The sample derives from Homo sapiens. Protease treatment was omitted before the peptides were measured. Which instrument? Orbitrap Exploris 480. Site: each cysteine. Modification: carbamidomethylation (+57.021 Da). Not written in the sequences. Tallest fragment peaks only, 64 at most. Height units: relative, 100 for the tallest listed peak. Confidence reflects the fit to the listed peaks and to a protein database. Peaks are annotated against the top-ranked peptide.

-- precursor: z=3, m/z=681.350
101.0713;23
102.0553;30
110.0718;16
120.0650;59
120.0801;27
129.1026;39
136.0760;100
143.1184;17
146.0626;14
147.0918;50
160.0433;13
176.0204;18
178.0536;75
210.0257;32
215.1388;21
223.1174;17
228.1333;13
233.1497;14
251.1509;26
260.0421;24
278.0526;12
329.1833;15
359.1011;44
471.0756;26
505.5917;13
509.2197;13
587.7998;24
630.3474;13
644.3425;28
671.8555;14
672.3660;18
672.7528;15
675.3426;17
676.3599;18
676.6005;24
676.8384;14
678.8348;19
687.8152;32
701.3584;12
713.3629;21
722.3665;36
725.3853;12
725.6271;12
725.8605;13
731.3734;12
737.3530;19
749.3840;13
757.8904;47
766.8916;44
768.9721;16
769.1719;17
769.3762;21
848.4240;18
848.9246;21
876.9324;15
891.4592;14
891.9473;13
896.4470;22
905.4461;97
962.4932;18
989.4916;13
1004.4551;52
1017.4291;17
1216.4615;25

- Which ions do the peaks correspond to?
  120.0650 y1 +T
233.1497 y2 +L
896.4470 y19^2
251.1509 b2 +IH
587.7998 b12^2
644.3425 b13^2 +L
731.3734 b15^2 +SS
766.8916 b16^2 +A
848.4240 b17^2 +Y
876.9324 b18^2 +G
905.4461 b19^2 +G
102.0553 y1-H2O
215.1388 y2-H2O
329.1833 y4-H2O
737.3530 y8-H2O
722.3665 b15-H2O^2
757.8904 b16-H2O^2
675.3426 precursor-H2O^3
228.1333 int(GGL)
110.0718 immonium H
136.0760 immonium Y
848.9246 b17^2 M+1

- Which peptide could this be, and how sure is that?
  IHTKTTSGYAGGLSSAYGGLT (confidence 99%)

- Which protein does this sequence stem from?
  Keratin, type II cytoskeletal 8 (KRT8, P05787), residues 411 to 431.

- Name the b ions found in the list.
  b2, b12, b13, b15, b16, b17, b18 and b19.